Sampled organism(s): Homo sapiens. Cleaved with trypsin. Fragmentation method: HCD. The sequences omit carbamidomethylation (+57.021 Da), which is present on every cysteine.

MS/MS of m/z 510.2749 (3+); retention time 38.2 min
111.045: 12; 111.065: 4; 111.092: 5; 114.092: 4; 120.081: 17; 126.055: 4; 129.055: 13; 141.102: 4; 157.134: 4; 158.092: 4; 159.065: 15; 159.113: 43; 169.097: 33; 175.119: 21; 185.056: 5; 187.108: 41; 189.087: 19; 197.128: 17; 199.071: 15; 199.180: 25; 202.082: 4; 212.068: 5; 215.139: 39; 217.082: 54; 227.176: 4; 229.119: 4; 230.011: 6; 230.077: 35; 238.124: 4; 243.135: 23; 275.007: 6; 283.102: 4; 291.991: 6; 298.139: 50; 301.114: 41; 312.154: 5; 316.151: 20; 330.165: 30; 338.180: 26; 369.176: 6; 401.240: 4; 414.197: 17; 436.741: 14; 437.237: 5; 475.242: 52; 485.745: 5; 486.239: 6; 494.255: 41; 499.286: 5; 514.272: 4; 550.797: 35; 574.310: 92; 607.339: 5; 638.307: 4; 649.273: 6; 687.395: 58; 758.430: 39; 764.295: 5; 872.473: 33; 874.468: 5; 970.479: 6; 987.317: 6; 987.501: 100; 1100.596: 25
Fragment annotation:
- 175.12: y1 +R
- 338.18: y2 +Y
- 475.24: y3 +H
- 238.12: y3^2+
- 574.31: y4 +V
- 687.40: y5 +I
- 758.43: y6 +A
- 872.47: y7 +N
- 436.74: y7^2+
- 987.50: y8 +N(deam)
- 494.26: y8^2+
- 1100.60: y9 +I
- 550.80: y9^2+
- 607.34: y10^2+ +I
- 187.11: b2 +VS
- 316.15: b3 +E
- 158.09: y1-NH3
- 970.48: y8-NH3
- 485.75: y8-NH3^2+
- 169.10: b2-H2O
- 298.14: b3-H2O
- 159.11: a2
- 189.09: int(SE-CO)
- 199.07: int(SE-H2O)
- 199.18: int(II-CO)
- 202.08: int(N(deam)N-CO)
- 215.14: int(EI-CO)
- 217.08: int(SE)
- 227.18: int(II)
- 229.12: int(IN(deam))
- 230.08: int(N(deam)N)
- 243.14: int(EI)
- 301.11: int(N(deam)NA)
- 312.15: int(SEI-H2O)
- 330.17: int(SEI)
- 414.20: int(IN(deam)NA)
Candidate sequences:
1. VSEIIN(deam)NAIVHYR | confident, 98%
PTMs: deamidation on N6; Molecular formula: C68H109N19O21; Calculated monoisotopic mass: 1527.8045 Da; Precursor error: -1.1 ppm; Intensity explained: 85%; Protein: Tetraspanin-33 (TSPAN33, Q86UF1); Taxon: Homo sapiens; Neutral mass: 1527.803 Da